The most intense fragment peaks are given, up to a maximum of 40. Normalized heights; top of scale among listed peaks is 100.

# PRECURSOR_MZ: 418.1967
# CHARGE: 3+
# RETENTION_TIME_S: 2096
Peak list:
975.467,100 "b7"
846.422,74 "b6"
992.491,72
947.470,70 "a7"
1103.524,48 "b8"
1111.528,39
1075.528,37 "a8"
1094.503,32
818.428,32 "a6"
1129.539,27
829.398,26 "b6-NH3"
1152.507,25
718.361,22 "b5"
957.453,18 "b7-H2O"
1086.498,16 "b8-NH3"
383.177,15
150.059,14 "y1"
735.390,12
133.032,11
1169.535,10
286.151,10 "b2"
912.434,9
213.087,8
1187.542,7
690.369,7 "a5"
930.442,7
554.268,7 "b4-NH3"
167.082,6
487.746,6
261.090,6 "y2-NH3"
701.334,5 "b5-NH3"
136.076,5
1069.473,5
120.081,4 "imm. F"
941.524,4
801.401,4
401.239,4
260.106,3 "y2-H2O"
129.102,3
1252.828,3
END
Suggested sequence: REREFQEQM
Estimated probability: 0.99
Alternative assignments: none in contention
Chemical formula: C51H81N17O18S; Bonds covered: 5 of 8; Taxon: Homo sapiens; Observed mass: 1251.568 Da; Order not shown by the fragments: R1-E2, R3-F5

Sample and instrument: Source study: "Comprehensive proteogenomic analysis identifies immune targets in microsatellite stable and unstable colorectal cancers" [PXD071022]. Organism(s): Homo sapiens. Sample details: material: primary tumor tissue (large intestine); clinical group: colorectal adenocarcinoma; extract: HLA class I peptides (W6/32 immunoprecipitation). Take into account that no protease digestion was applied to these peptides. Note that the instrument was Orbitrap Ascend.